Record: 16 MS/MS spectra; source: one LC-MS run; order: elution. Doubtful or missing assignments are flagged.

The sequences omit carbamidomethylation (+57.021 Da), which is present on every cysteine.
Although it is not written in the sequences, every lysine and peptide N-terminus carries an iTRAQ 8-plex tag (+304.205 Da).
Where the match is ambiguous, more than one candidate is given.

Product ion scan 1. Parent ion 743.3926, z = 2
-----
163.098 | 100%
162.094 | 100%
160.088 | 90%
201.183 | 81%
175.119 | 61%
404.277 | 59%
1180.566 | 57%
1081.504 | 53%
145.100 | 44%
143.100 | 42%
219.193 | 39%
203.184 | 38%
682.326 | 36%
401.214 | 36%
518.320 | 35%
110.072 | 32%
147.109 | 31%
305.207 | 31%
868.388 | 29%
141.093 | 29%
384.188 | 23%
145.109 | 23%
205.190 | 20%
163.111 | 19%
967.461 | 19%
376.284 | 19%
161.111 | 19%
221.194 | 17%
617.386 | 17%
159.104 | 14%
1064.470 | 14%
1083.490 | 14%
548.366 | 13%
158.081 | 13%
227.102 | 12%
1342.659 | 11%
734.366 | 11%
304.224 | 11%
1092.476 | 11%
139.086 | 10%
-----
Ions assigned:
175.119 → y(1) +R
401.214 → y(3) +PE
682.326 → y(6) +GSH
868.388 → y(8) +GE
967.461 → y(9) +V
1081.504 → y(10) +N
404.277 → b(1) +V
518.320 → b(2) +N
617.386 → b(3) +V
384.188 → y(3)-NH3
1064.470 → y(10)-NH3
376.284 → a(1)
734.366 → precursor-NH3 2+
110.072 → imm(H)
Suggested sequence: VNVGEGSHPER selected as M+1
Certainty: high, 99%
Also possible: none
Modified residues: only the fixed ones
Calculated monoisotopic mass: 1483.7686 Da
Bonds covered: 6 of 10
Protein match: Filamin-C (FLNC, Q14315)
Taxon: Homo sapiens

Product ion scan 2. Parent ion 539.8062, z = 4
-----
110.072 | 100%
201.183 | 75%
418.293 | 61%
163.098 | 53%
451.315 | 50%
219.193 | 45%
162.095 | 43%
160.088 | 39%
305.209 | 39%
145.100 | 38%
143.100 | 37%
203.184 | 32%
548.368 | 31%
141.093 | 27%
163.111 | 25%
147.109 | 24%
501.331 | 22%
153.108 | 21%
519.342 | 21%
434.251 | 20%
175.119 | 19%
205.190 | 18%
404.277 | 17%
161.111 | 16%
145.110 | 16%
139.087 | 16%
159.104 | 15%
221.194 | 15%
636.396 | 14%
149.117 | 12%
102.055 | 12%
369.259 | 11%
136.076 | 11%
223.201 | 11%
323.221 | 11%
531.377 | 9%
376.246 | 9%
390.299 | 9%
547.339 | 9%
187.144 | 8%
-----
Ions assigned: -
Suggested sequence: no reliable match

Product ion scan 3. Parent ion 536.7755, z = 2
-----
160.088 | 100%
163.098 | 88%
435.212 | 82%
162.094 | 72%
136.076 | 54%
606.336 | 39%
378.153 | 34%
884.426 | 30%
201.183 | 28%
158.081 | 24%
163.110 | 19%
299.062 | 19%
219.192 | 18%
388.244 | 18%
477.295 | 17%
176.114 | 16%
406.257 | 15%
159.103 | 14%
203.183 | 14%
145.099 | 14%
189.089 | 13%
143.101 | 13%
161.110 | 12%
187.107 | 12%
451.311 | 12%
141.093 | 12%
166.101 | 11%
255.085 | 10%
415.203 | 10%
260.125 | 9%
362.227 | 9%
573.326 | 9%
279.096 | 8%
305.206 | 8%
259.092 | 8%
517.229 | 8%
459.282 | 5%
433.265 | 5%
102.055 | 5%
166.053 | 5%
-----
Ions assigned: -
Suggested sequence: unknown

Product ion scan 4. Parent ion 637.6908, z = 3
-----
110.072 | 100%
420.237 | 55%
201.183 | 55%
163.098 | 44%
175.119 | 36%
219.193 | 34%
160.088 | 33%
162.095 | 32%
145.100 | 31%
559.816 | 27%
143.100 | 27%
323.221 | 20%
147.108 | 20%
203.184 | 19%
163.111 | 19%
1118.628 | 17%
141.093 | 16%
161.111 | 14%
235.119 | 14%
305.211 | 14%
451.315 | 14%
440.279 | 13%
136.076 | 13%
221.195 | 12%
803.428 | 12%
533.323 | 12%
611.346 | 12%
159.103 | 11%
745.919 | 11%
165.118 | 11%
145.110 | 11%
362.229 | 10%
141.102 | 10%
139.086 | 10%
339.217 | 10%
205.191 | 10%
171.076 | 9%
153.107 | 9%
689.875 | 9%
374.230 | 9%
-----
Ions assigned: -
Suggested sequence: unidentified

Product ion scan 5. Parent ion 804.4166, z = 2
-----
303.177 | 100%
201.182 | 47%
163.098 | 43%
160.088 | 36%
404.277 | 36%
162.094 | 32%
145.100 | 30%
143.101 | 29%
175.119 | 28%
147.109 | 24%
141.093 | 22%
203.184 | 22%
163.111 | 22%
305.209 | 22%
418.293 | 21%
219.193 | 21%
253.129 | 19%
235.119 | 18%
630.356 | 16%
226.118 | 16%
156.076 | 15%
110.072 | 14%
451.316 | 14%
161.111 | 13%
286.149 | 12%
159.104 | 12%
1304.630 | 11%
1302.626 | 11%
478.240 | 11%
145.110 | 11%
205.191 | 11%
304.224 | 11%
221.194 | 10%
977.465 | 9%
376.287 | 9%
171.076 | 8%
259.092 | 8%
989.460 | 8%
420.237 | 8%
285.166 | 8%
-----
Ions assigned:
175.119 → y(1) +R
303.177 → y(2) +Q
630.356 → y(5) +LVD
989.460 → y(8) +DED
404.277 → b(1) +V
977.465 → b(6)
1304.630 → b(9) +LVD
285.166 → y(2)-H2O
286.149 → y(2)-NH3
376.287 → a(1)
Suggested sequence: VVDDEDLVDQR selected as M+1
Certainty: high, 99%
Also possible: none
Modified residues: only the fixed ones
Calculated monoisotopic mass: 1605.8153 Da
Bonds covered: 5 of 10
Protein match: Coiled-coil domain-containing protein 80 (CCDC80, Q76M96)
Taxon: Homo sapiens

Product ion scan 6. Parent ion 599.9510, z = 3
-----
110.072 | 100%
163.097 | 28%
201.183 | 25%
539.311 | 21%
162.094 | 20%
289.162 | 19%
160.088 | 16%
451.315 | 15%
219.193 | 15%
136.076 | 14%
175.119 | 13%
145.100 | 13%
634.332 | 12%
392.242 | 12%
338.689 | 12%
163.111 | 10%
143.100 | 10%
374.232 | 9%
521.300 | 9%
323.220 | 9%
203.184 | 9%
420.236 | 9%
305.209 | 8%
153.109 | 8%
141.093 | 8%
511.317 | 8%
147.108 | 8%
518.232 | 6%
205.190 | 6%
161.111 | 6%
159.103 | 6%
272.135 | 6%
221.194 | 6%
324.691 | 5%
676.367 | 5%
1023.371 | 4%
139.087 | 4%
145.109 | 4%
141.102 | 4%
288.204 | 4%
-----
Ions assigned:
175.119 → y(1) +R
289.162 → y(2) +N
518.232 → y(4) +ND
392.242 → b(1) +S
539.311 → b(2) +F
676.367 → b(3) +H
338.689 → b(3) 2+
272.135 → y(2)-NH3
521.300 → b(2)-H2O
511.317 → a(2)
110.072 → imm(H)
305.209 → whole tag
Suggested sequence: SFHVNFEDNDNR
Certainty: high, 99%
Also possible: none
Modified residues: only the fixed ones
Calculated monoisotopic mass: 1796.8385 Da
Bonds covered: 6 of 11
Protein match: Carbonic anhydrase 1 (CA1, P00915)
Taxon: Homo sapiens

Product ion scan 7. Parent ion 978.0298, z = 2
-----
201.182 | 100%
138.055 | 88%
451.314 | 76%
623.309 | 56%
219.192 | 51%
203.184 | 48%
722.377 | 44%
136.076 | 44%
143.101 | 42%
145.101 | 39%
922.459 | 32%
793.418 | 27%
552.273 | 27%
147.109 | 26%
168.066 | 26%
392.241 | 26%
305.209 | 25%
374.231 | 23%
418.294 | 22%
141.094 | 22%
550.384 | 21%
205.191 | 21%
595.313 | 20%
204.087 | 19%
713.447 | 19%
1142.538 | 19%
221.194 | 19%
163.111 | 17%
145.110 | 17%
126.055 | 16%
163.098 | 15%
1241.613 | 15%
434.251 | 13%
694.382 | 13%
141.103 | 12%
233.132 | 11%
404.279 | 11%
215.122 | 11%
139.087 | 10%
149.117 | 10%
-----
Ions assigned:
451.314 → y(1) +K
550.384 → y(2) +V
713.447 → y(3) +Y
392.241 → b(1) +S
552.273 → b(2) +C
623.309 → b(3) +A
722.377 → b(4) +V
793.418 → b(5) +A
922.459 → b(6) +E
1142.538 → b(8) +YG
1241.613 → b(9) +V
595.313 → a(3)
694.382 → a(4)
136.076 → imm(Y)
305.209 → whole tag
Suggested sequence: SCAVAEYGVYVK selected as M+1
Certainty: high, 99%
Also possible: none
Modified residues: only the fixed ones
Calculated monoisotopic mass: 1953.0491 Da
Bonds covered: 10 of 11

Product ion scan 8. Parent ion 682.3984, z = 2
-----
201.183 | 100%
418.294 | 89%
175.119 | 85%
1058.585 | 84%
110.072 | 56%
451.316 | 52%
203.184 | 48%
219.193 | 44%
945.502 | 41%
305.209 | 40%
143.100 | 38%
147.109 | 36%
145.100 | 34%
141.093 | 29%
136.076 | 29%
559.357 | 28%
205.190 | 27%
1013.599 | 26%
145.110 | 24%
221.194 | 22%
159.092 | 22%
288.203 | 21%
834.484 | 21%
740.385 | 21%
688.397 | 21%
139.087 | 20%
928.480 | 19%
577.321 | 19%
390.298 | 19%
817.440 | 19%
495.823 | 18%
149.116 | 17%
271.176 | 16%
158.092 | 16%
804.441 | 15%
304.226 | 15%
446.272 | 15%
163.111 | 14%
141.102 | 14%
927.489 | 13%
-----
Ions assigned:
175.119 → y(1) +R
288.203 → y(2) +L
446.272 → y(4) +SA
559.357 → y(5) +L
688.397 → y(6) +E
817.440 → y(7) +E
945.502 → y(8) +Q
418.294 → b(1) +I
804.441 → b(4) +QEE
158.092 → y(1)-NH3
271.176 → y(2)-NH3
927.489 → y(8)-H2O
928.480 → y(8)-NH3
390.298 → a(1)
Suggested sequence: IQEELSALR selected as M+1
Certainty: high, 99%
Also possible: none
Modified residues: only the fixed ones
Calculated monoisotopic mass: 1361.7821 Da
Bonds covered: 7 of 8
Protein match: SUN domain-containing protein 2 (SUN2, Q9UH99)
Taxon: Homo sapiens

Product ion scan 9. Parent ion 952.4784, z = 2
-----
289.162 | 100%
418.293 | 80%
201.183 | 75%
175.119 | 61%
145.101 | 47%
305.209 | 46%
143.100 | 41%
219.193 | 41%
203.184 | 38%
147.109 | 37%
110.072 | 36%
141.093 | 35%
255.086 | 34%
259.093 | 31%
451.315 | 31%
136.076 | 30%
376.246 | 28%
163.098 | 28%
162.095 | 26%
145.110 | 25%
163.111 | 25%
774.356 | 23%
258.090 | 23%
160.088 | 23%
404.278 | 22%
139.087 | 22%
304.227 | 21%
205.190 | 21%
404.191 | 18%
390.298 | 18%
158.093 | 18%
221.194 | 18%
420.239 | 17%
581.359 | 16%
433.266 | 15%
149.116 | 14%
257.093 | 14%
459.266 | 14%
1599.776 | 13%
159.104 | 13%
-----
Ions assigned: -
Suggested sequence: none found

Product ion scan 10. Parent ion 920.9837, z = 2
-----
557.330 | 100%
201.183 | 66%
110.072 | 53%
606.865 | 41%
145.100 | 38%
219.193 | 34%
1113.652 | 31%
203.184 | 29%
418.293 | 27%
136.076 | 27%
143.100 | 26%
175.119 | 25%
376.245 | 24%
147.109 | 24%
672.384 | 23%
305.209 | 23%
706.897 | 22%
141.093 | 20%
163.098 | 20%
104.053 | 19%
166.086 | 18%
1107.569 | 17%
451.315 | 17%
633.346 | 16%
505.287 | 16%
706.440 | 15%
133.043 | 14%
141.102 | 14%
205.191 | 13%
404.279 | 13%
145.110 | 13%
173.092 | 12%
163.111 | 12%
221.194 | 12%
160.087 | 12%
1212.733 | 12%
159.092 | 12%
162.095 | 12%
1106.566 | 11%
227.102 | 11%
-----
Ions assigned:
166.086 → y(1) +F
418.293 → b(1) +L
1113.652 → b(7)
557.330 → b(7) 2+
1212.733 → b(8) +V
606.865 → b(8) 2+
672.384 → b(9) 2+ +M
104.053 → imm(M)
133.043 → imm(C(cam))
305.209 → whole tag
Suggested sequence: LVRPEVDVMCTAF
Certainty: low, 60%
Also possible: none

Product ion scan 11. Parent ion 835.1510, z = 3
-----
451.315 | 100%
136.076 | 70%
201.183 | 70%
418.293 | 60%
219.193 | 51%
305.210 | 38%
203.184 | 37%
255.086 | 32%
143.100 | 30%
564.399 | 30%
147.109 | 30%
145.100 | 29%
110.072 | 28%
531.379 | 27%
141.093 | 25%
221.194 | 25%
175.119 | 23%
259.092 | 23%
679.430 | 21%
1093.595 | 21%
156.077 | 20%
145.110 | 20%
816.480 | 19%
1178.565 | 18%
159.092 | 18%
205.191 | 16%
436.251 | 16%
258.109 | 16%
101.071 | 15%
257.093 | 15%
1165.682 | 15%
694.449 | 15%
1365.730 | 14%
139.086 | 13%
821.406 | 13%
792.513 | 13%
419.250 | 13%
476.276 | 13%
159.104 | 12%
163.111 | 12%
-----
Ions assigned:
451.315 → y(1) +K
1093.595 → y(7)
418.293 → b(1) +L
531.379 → b(2) +I
694.449 → b(3) +Y
1165.682 → b(8)-H2O
136.076 → imm(Y)
305.210 → whole tag
Suggested sequence: LIYSTSITLLPMSNNVK selected as M+1
Certainty: medium, 65%
Also possible: none

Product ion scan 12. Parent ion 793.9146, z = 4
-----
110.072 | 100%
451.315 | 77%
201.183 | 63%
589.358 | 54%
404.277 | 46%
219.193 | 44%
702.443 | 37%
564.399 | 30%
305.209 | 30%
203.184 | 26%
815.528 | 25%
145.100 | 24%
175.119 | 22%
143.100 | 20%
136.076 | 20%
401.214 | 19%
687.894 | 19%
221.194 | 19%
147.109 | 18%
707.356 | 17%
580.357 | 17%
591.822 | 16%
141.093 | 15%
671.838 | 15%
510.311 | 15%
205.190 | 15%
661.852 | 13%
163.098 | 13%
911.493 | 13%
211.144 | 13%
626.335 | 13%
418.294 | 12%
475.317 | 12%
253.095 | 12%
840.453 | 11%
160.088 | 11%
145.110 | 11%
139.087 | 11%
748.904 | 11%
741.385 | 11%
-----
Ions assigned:
175.119 → y(1) +R
401.214 → y(3) +PE
510.311 → y(6) 2+ +VSK
748.904 → y(11) 2+
404.277 → b(1) +V
475.317 → b(2) +A
589.358 → b(3) +N
702.443 → b(4) +I
815.528 → b(5) +L
591.822 → b(8) 2+ +HDD
671.838 → b(9) 2+ +C
707.356 → b(10) 2+ +A
253.095 → int. HD
110.072 → imm(H)
Suggested sequence: VANILHDDCAFLSAFGDVSKPER selected as M+3
Certainty: high, 99%
Also possible: none
Modified residues: only the fixed ones
Calculated monoisotopic mass: 3168.6487 Da
Bonds covered: 12 of 22
Protein match: Endoplasmic reticulum resident protein 44 (ERP44, Q9BS26)
Taxon: Homo sapiens

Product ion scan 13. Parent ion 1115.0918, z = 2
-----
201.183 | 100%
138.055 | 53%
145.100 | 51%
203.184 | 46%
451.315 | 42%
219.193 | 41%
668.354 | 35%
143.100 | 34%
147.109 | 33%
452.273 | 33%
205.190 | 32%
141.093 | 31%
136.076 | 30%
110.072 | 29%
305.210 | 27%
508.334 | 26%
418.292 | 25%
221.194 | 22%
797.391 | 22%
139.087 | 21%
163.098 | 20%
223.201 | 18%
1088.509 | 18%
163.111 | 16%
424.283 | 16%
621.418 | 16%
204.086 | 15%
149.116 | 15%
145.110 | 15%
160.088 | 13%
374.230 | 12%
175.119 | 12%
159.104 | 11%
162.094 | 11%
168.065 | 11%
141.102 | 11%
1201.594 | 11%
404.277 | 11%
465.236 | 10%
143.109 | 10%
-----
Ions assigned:
451.315 → y(1) +K
508.334 → y(2) +G
621.418 → y(3) +L
452.273 → b(1) +F
668.354 → b(3) +TD
797.391 → b(4) +E
1088.509 → b(6) +YQ
1201.594 → b(7) +L
424.283 → a(1)
136.076 → imm(Y)
305.210 → whole tag
Suggested sequence: FTDEYQLFEELGK selected as M+2
Certainty: high, 99%
Also possible: none
Modified residues: only the fixed ones
Calculated monoisotopic mass: 2226.1670 Da
Bonds covered: 8 of 12
Protein match: Calcium/calmodulin-dependent protein kinase type II subunit delta (CAMK2D, Q13557)
Taxon: Homo sapiens

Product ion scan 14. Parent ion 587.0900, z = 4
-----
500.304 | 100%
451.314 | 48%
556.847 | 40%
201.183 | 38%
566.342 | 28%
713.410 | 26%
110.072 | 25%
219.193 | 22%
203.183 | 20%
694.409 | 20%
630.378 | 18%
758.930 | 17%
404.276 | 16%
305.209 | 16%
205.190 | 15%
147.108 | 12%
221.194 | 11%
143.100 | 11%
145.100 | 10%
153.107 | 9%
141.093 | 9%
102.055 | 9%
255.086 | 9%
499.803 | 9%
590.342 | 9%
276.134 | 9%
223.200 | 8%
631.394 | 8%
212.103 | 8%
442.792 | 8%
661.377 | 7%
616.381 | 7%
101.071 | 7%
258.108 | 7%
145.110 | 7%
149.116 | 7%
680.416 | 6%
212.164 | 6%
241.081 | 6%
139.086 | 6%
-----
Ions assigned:
451.314 → y(1) +K
566.342 → y(2) +D
713.410 → y(3) +F
442.792 → b(2) 2+ +FK
500.304 → b(3) 2+ +D
556.847 → b(4) 2+ +I
630.378 → b(5) 2+ +F
694.409 → b(6) 2+ +Q
758.930 → b(7) 2+ +E
258.108 → int. QE
276.134 → int. FQ
101.071 → imm(Q)
102.055 → imm(E)
305.209 → whole tag
Suggested sequence: FKDIFQEIFDK selected as M+3
Certainty: high, 98%
Also possible: none
Modified residues: only the fixed ones
Calculated monoisotopic mass: 2341.3450 Da
Bonds covered: 9 of 10
Protein match: Isocitrate dehydrogenase [NADP], mitochondrial (IDH2, P48735)
Taxon: Homo sapiens

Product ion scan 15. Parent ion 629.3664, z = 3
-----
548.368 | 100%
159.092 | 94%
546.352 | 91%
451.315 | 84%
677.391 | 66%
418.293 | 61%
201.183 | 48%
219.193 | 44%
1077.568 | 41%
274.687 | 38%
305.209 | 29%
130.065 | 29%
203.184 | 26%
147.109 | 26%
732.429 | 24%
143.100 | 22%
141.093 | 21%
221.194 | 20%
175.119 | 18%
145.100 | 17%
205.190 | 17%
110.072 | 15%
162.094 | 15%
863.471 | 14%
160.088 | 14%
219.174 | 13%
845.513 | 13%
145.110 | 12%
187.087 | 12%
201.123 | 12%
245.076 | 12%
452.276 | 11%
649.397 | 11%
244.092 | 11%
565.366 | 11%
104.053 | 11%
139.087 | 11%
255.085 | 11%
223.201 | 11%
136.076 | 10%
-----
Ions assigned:
451.315 → y(1) +K
548.368 → y(2) +P
274.687 → y(2) 2+
418.293 → b(1) +L
546.352 → b(2) +Q
677.391 → b(3) +M
863.471 → b(4) +W
1077.568 → b(6) +VD
649.397 → a(3)
104.053 → imm(M)
159.092 → imm(W)
305.209 → whole tag
Suggested sequence: LQMWVDLFPK selected as M+1
Certainty: high, 99%
Also possible: none
Modified residues: only the fixed ones
Calculated monoisotopic mass: 1884.0793 Da
Bonds covered: 7 of 9
Protein match: Dysferlin (DYSF, O75923)
Taxon: Homo sapiens

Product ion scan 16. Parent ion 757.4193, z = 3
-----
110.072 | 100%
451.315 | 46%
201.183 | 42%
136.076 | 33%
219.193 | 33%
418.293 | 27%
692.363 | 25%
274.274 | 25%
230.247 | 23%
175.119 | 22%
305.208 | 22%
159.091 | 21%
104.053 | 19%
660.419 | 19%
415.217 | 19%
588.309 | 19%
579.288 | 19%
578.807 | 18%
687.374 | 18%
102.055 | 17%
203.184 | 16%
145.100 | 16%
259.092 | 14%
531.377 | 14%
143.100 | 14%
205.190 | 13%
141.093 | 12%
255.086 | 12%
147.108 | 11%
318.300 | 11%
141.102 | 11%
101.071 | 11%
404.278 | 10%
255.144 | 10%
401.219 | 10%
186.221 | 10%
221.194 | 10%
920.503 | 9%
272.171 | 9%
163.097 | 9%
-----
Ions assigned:
175.119 → y(1) +R
579.288 → b(2) +CN
692.363 → b(3) +L
415.217 → b(4) 2+ +H
578.807 → b(7) 2+ +LVD
102.055 → imm(E)
110.072 → imm(H)
159.091 → imm(W)
Suggested sequence: CNLHLVDIWNVIEALR selected as M+1
Certainty: very low, 35%
Also possible: none

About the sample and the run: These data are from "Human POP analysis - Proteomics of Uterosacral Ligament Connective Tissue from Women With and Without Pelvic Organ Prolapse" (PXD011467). Sample: Homo sapiens. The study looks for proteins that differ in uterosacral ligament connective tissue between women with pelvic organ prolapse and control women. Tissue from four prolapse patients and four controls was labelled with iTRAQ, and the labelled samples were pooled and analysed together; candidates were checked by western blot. Conditions of this sample: material: uterosacral ligament connective tissue. The enzyme used for digestion was trypsin. The measurements were made on Q Exactive.